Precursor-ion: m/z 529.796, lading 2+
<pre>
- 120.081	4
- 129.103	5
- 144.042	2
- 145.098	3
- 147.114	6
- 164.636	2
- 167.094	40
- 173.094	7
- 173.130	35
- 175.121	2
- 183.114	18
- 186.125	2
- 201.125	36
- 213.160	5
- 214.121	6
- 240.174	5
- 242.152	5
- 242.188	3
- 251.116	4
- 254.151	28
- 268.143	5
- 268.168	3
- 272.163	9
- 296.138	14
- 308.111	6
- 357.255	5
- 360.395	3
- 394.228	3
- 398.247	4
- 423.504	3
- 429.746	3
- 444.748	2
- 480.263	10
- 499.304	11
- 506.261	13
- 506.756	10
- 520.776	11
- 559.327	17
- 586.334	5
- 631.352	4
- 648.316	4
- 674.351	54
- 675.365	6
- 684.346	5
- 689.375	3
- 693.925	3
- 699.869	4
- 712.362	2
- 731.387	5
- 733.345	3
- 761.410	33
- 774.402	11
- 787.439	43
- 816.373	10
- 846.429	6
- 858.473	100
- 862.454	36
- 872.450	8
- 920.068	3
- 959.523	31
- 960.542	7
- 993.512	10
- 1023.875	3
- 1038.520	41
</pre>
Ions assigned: y_1+ (147.11), y_5+ (559.33), y_6+ (674.35), y_7+ (787.44), y_7++ (394.23), y_8+ (858.47), y_8++ (429.75), y_9+ (959.52), y_9++ (480.26), b_2+ (201.13), b_3+ (272.16), y_1-H2O+ (129.10), y_2-H2O+ (242.19), b_2-H2O+ (183.11), b_3-H2O+ (254.15), a_2+ (173.13), TA-CO internal (145.10), TA internal (173.09), QL internal (242.15)
Potential peptides:
1. VTAIDGNQLK [secure, 99%]
Modified residues: none
Chemical formula: C45H79N13O16
Calculated mass: 1057.5768 Da
Intensity explained: 53%
Bonds covered: 6 of 9
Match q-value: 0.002
From protein: Pyruvate kinase (A0A0B6VT91)
Neutral mass: 1057.577 Da

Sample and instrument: The sample material stems from Diplonema papillatum. Sample details: strain: ATCC 50162; material: cells; medium: ocean salt medium with 1% horse serum and 0.04% yeast extract; time: late exponential phase. The sample was digested using trypsin. MS/MS acquired on LTQ Orbitrap Elite. Processing: isotope clusters collapsed and converted to charge 1; other peaks left as measured.